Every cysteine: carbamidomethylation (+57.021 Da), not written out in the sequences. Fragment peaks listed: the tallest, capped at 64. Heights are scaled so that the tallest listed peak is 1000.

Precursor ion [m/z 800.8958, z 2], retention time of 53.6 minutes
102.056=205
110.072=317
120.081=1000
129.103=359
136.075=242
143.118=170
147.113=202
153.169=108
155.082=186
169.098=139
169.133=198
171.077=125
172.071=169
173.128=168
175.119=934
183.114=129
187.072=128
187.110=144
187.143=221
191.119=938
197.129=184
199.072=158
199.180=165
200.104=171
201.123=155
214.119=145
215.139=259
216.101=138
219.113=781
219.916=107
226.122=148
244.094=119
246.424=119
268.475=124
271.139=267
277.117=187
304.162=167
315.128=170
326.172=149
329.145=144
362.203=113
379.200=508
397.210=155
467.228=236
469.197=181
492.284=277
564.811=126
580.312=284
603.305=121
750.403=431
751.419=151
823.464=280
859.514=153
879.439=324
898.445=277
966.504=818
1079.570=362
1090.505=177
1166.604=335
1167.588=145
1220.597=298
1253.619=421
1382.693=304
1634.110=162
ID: AFESSLSEGLLYER
Reliability: 99%
Alternatives: none close
Modifications: none
Explained intensity: 50%
Species: Mycobacterium tuberculosis
Observed mass: 1599.777 Da
Residues whose order the peaks leave open: A1-F2, S7-E8, G9-L10
Ions assigned:
102.056=205 <Imm-E>
110.072=317 <?>
120.081=1000 <Imm-F>
129.103=359 <?>
136.075=242 <Imm-Y>
143.118=170 <?>
147.113=202 <?>
153.169=108 <?>
155.082=186 <?>
169.098=139 <?>
169.133=198 <?>
171.077=125 <?>
172.071=169 <?>
173.128=168 <internal SL-28>
175.119=934 <y1>
183.114=129 <internal SL-18>
187.072=128 <internal EG>
187.110=144 <?>
187.143=221 <?>
191.119=938 <a2>
197.129=184 <?>
199.072=158 <?>
199.180=165 <?>
200.104=171 <?>
201.123=155 <internal SL>
214.119=145 <?>
215.139=259 <?>
216.101=138 <?>
219.113=781 <b2>
219.916=107 <?>
226.122=148 <?>
244.094=119 <?>
246.424=119 <?>
268.475=124 <?>
271.139=267 <?>
277.117=187 <internal FE>
304.162=167 <y2>
315.128=170 <?>
326.172=149 <?>
329.145=144 <?>
362.203=113 <?>
379.200=508 <?>
397.210=155 <?>
467.228=236 <y3>
469.197=181 <?>
492.284=277 <?>
564.811=126 <?>
580.312=284 <y4>
603.305=121 <?>
750.403=431 <y6>
751.419=151 <?>
823.464=280 <?>
859.514=153 <?>
879.439=324 <?>
898.445=277 <?>
966.504=818 <y8>
1079.570=362 <y9>
1090.505=177 <?>
1166.604=335 <y10>
1167.588=145 <?>
1220.597=298 <?>
1253.619=421 <y11>
1382.693=304 <y12>
1634.110=162 <?>

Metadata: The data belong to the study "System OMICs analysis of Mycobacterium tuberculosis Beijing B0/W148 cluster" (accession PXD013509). Sample organism: Mycobacterium tuberculosis. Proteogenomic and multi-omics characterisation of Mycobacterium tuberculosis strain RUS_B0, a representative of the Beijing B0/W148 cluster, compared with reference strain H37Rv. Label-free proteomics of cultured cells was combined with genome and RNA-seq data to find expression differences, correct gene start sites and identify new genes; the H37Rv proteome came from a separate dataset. The sample: material: cells; medium: Middlebrook 7H9 with OADC; extract: whole-cell lysate, in-gel trypsin digest. The protease here was trypsin. For these measurements the instrument was Q Exactive.